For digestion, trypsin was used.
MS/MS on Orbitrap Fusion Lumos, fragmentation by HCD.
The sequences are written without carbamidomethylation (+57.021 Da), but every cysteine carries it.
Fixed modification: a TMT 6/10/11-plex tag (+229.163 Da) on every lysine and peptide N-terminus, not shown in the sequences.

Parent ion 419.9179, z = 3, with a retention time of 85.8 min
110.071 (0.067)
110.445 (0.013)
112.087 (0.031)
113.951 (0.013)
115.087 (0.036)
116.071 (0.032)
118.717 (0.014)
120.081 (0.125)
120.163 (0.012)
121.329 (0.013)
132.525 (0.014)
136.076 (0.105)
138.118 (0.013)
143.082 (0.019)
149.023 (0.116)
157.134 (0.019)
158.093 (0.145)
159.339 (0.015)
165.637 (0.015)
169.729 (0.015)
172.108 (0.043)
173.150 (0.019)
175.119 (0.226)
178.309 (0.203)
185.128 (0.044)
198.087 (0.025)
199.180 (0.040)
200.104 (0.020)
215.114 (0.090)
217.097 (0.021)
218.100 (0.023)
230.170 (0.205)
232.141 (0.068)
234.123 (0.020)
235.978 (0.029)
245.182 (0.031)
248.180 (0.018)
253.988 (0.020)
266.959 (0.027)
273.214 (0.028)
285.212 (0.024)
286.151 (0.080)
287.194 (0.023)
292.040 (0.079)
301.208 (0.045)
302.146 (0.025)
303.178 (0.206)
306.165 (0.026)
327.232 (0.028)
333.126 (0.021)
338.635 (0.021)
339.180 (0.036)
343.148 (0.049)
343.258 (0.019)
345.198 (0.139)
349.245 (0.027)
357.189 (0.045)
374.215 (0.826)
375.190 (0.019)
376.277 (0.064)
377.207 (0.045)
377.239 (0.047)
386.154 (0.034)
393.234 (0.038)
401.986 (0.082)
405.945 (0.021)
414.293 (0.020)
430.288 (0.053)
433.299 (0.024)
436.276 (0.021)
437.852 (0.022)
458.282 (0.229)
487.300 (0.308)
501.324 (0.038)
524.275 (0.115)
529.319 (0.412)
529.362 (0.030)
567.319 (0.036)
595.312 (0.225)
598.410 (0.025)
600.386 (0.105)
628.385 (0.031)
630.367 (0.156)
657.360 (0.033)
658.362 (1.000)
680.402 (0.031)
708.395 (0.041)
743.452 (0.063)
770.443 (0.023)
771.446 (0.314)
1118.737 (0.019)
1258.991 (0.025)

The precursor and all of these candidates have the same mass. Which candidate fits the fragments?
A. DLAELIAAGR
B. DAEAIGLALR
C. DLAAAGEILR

Which one? A, DLAELIAAGR. In terms of matched b and y ions, the counts are 11 for A, 2 for B and 4 for C.

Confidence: confident, 99%
Annotation:
b4 658.36
y4 374.22
b3 529.32
b5 771.45
y5 487.30
b2 458.28
y1 175.12
y3 303.18
intact tag 230.17
a4 630.37
y1-NH3 158.09
b1 345.20
y6 600.39
y2-NH3 215.11
y3-NH3 286.15
y2 232.14
a5 743.45
a2 430.29
y4-NH3 357.19
internal LA 185.13
a3 501.32
internal AA-CO 115.09
immonium R-NH3 112.09
internal AAG 200.10
internal LA-CO 157.13
internal AA 143.08